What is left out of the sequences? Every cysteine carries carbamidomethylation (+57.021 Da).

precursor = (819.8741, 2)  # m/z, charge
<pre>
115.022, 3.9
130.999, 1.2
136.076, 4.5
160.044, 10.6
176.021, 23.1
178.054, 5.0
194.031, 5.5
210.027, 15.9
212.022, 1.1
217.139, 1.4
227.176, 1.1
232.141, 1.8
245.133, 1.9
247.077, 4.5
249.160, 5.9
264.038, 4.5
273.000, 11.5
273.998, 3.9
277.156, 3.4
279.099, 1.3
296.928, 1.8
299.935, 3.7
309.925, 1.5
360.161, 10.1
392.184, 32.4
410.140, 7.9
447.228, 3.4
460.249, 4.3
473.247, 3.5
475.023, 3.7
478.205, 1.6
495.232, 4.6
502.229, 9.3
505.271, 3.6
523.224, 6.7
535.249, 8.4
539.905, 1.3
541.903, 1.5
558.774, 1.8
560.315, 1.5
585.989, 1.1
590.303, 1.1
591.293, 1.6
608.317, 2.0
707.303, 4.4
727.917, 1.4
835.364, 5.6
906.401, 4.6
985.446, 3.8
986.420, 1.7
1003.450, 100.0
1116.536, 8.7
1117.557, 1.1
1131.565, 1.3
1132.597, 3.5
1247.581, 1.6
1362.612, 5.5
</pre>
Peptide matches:
1. LYDMLPAGAGDSSEGR, 0.99
Chemical formula: C68H107N19O26S
Calculated mass: 1637.7355 Da
Precursor mass error: -1.2 ppm
Matched intensity: 65%
Observed mass: 1637.734 Da
Order not shown by the fragments: L1-Y2, G8-A9, G10-D11, S12-E14, G15-R16
Peak assignments: 232.141 -> y2, 535.249 -> y5, 707.303 -> y7, 835.364 -> y9, 906.401 -> y10, 1003.450 -> y11, 502.229 -> y11^2, 1116.536 -> y12, 558.774 -> y12^2, 1247.581 -> y13, 1362.612 -> y14, 277.156 -> b2, 392.184 -> b3, 523.224 -> b4, 985.446 -> y11-18, 986.420 -> y11-17, 249.160 -> a2, 495.232 -> a4, 217.139 -> int. ML-28, 245.133 -> int. ML, 247.077 -> int. DM, 279.099 -> int. YD, 360.161 -> int. DML, 410.140 -> int. YDM, 136.076 -> imm. Y

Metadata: The digestion used trypsin. Tandem mass spectra were obtained on Q Exactive.